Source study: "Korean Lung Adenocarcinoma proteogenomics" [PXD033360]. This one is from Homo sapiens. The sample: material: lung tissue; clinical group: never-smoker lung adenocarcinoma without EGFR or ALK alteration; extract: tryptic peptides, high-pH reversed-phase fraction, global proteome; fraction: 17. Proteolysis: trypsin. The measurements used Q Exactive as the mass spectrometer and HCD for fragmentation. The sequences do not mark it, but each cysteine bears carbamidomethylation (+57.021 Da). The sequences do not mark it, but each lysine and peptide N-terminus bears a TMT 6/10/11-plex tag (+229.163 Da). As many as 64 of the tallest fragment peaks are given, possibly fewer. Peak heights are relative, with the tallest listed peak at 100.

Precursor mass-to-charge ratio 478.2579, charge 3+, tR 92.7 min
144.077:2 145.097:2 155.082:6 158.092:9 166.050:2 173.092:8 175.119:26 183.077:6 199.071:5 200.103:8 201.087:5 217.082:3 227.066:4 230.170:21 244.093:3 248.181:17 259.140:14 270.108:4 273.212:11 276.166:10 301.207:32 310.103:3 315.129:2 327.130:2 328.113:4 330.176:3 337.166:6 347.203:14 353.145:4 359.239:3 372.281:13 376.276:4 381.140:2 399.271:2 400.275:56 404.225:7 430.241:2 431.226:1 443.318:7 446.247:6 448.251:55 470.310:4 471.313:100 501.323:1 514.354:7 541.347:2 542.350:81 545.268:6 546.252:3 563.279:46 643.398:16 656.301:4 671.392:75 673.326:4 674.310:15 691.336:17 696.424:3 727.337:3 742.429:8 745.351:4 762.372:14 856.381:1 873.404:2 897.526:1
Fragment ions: internal-TA-CO = 145.097 | internal-TA-H2O = 155.082 | y1-NH3 = 158.092 | internal-TA = 173.092 | y1 = 175.119 | internal-AE-H2O = 183.077 | internal-DT-H2O = 199.071 | internal-AQ = 200.103 | internal-AE = 201.087 | internal-DT = 217.082 | intact tag = 230.170 | internal-QD = 244.093 | y2-NH3 = 259.140 | a1 = 273.212 | y2 = 276.166 | b1 = 301.207 | internal-AQD = 315.129 | y3-NH3 = 330.176 | y6-H2O++ = 337.166 | y3 = 347.203 | a2 = 372.281 | b2 = 400.275 | y4-H2O = 430.241 | y4-NH3 = 431.226 | a3 = 443.318 | y4 = 448.251 | b3 = 471.313 | a4 = 514.354 | b4 = 542.350 | y5-H2O = 545.268 | y5-NH3 = 546.252 | y5 = 563.279 | a5 = 643.398 | b5 = 671.392 | y6-H2O = 673.326 | y6-NH3 = 674.310 | y6 = 691.336 | b6 = 742.429 | y7-NH3 = 745.351 | y7 = 762.372 | y8-H2O = 873.404
Leading candidate: AVAAEAQDTATR
Estimated confidence: very strong
Could also be: -
Modifications: only the fixed ones | Calculated monoisotopic mass: 1431.7521 Da | Precursor error: -0.1 ppm | Cleavages seen: 11 of 11 | Source protein: Laminin subunit alpha-5 (LAMA5, O15230) | Measured neutral mass: 1431.752 Da | Order not shown by the fragments: none